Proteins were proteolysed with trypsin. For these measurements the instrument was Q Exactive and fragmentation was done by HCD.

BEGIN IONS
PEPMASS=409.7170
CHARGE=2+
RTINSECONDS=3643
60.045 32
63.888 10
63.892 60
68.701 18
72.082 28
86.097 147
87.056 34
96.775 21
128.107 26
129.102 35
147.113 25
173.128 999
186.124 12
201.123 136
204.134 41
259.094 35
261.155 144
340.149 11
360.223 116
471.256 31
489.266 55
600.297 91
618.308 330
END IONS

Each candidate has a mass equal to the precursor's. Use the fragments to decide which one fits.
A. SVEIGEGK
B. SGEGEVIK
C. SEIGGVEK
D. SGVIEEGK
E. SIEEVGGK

E, that is, SIEEVGGK. b and y ions matched: 2 for A, 1 for B, 2 for C, 2 for D and 7 for E.

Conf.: 0.99
Matched peaks: 60.045: a1, 72.082: imm. V, 86.097: imm. L/I, 129.102: y1-H2O, 147.113: y1, 173.128: a2, 186.124: y2-H2O, 201.123: b2, 204.134: y2, 259.094: internal EE, 261.155: y3, 360.223: y4, 471.256: y5-H2O, 489.266: y5, 600.297: y6-H2O, 618.308: y6